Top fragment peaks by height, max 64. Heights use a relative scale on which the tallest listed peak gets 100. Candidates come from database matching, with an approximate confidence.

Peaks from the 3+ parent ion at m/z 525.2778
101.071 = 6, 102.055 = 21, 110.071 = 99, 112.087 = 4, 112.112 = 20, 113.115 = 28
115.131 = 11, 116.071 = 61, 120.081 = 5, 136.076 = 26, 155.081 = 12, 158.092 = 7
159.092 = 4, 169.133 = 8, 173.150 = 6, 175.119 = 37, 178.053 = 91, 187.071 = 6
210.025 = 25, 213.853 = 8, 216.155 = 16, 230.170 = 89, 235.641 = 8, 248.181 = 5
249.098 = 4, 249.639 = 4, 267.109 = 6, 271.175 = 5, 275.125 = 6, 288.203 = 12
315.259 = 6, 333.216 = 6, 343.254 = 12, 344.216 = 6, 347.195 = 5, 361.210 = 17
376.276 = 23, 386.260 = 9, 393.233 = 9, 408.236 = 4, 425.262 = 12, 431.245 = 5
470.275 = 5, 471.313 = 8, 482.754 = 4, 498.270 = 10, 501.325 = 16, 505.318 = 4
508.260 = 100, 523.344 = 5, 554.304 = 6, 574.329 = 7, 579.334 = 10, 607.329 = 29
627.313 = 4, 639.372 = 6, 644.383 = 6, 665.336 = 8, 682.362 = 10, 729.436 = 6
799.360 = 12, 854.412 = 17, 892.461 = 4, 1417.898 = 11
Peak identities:
- 101.071: immonium Q
- 102.055: immonium E
- 110.071: immonium H
- 112.087: immonium R-NH3
- 136.076: immonium Y
- 158.092: y(1)-NH3
- 175.119: y(1)
- 230.170: whole tag
- 271.175: y(2)-NH3
- 288.203: y(2)
- 393.233: b(1)
- 408.236: y(3)-NH3
- 425.262: y(3)
- 508.260: b(2)
- 554.304: y(4)
- 579.334: a(3)
- 607.329: b(3)
- 665.336: y(5)-NH3
- 682.362: y(5)
- 854.412: y(7)
- 892.461: b(6)
Top hit: [TMT6plex]-YDVIGDQEHLR
Confidence in the match: 99%
Error: +1.1 ppm | Explained intensity: 50% | Bond coverage: 9 of 10 | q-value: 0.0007 | Taxon: Homo sapiens | Neutral mass: 1572.812 Da | Order not shown by the fragments: G5-D6

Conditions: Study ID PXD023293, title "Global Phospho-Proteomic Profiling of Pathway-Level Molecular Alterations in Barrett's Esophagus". Sample origin: Homo sapiens. The sample: material: esophageal biopsy; multiplexed: Barrett's esophagus, paired adjacent normal and non-Barrett's control biopsies. Digestion of the proteins employed trypsin. Measurements were performed with Q Exactive HF-X as the instrument. The peak lists were processed by MaxQuant, which moves fragments of known charge to their 1+ m/z.